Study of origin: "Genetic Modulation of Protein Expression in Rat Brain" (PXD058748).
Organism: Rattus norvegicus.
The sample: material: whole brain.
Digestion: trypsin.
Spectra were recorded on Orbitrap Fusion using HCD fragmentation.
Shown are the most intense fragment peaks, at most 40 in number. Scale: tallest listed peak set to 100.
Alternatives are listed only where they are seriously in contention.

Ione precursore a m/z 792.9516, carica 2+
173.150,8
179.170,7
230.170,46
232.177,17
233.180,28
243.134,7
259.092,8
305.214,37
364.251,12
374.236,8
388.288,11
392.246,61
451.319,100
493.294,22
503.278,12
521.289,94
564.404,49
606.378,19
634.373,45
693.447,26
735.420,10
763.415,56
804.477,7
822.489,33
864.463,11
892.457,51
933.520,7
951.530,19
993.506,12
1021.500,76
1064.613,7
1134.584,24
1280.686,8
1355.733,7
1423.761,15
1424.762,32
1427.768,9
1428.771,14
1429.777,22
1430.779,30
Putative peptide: (+304.21)-SELEEELK(+304.21)
Probability correct: 70%
Other possibilities: (+304.21)-SEIEEELK(+304.21) - 30%
Neutral mass: 1583.889 Da
Labelled peaks (best match):
243.134: internal EL
259.092: internal EE
305.214: cleaved tag
364.251: a1
392.246: b1
451.319: y1
493.294: a2
503.278: b2-H2O
521.289: b2
564.404: y2
606.378: a3
634.373: b3
693.447: y3
735.420: a4
763.415: b4
804.477: y4-H2O
822.489: y4
864.463: a5
892.457: b5
933.520: y5-H2O
951.530: y5
993.506: a6
1021.500: b6
1064.613: y6
1134.584: b7